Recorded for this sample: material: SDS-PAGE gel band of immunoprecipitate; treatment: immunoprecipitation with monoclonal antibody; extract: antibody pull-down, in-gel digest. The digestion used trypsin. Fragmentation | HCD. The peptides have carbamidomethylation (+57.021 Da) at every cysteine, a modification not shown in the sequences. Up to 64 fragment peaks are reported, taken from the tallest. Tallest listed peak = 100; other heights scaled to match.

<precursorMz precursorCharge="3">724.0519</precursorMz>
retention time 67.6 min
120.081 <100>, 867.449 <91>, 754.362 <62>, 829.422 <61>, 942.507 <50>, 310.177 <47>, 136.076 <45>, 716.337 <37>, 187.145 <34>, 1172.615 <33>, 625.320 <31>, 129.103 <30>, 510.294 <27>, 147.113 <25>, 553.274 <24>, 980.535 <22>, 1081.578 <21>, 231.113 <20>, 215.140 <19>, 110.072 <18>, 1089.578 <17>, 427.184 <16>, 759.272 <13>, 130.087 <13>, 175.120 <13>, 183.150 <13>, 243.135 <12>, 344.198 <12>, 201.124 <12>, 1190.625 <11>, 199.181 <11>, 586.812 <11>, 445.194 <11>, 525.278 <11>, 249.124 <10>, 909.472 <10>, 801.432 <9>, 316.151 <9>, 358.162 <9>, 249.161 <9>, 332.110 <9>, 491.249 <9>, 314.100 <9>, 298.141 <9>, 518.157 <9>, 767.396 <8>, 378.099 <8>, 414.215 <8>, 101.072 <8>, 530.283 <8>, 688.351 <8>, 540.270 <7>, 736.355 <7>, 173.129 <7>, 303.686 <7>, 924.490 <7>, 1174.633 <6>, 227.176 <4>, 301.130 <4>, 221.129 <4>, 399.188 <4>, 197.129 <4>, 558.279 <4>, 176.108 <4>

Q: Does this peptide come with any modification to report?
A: No modifications to list.

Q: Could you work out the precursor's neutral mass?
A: 2169.134 Da, the result of (m/z minus 1.00728) times 3.

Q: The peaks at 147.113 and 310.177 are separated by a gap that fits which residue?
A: Spacing 163.064 -> tyrosine (Y), residue mass 163.063.

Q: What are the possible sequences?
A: TSNLHYLLFTILEDSLYK
Match confidence: high, 99%
Other contenders: none

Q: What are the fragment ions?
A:
- 147.113: y(1) +K
- 310.177: y(2) +Y
- 510.294: y(4) +SL
- 625.320: y(5) +D
- 754.362: y(6) +E
- 867.449: y(7) +L
- 980.535: y(8) +I
- 1081.578: y(9) +T
- 553.274: b(5)
- 716.337: b(6) +Y
- 829.422: b(7) +L
- 942.507: b(8) +L
- 1089.578: b(9) +F
- 1190.625: b(10) +T
- 129.103: y(1)-H2O
- 130.087: y(1)-NH3
- 736.355: y(6)-H2O
- 399.188: b(4)-NH3
- 924.490: b(8)-H2O
- 1172.615: b(10)-H2O
- 586.812: b(10)-H2O++
- 525.278: a(5)
- 801.432: a(7)
- 173.129: internal-SL-CO
- 187.145: internal-TI-CO
- 197.129: internal-TI-H2O
- 199.181: internal-LL-CO
- 201.124: internal-SL
- 215.140: internal-TI
- 221.129: internal-FT-CO
- 227.176: internal-LL
- 231.113: internal-FT-H2O
- 243.135: internal-LE
- 249.124: internal-FT
- 298.141: internal-DSL-H2O
- 301.130: internal-HY
- 314.100: internal-EDS-H2O
- 316.151: internal-DSL
- 332.110: internal-EDS
- 358.162: internal-LED
- 414.215: internal-LHY
- 445.194: internal-LEDS
- 110.072: immonium H
- 120.081: immonium F
- 136.076: immonium Y